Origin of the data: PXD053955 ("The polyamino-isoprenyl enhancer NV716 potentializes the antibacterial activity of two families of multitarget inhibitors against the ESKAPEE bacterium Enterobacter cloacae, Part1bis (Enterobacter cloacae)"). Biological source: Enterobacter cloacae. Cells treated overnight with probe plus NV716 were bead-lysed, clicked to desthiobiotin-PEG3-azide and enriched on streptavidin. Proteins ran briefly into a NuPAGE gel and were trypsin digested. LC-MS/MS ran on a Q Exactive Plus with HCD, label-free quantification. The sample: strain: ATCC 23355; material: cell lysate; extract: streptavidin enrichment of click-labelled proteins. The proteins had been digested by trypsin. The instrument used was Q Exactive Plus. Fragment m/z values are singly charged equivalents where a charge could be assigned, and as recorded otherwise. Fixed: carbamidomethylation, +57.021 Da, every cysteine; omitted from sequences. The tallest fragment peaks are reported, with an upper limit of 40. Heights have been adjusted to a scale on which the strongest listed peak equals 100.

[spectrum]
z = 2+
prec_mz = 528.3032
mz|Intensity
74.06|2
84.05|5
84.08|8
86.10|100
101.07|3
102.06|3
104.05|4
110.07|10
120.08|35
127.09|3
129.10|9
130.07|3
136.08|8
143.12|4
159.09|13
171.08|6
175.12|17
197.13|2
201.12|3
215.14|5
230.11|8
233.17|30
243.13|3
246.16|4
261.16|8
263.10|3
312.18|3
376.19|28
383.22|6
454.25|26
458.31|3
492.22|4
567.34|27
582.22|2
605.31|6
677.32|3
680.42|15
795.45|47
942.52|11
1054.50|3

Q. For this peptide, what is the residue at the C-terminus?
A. Arginine, R.

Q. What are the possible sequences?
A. LFDLLAAHR
Estimated probability: 99%

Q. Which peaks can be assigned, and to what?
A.
86.10	imm L/I
795.45	y7
120.08	imm F
233.17	a2
376.19	b3
567.34	y5
454.25	y4
175.12	y1
680.42	y6
942.52	y8
110.07	imm H
261.16	b2
383.22	y3
263.10	int. FD
312.18	y2

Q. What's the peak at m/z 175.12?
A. You are looking at y1 at m/z 175.12, which corresponds to the last residue (R), charge 1+.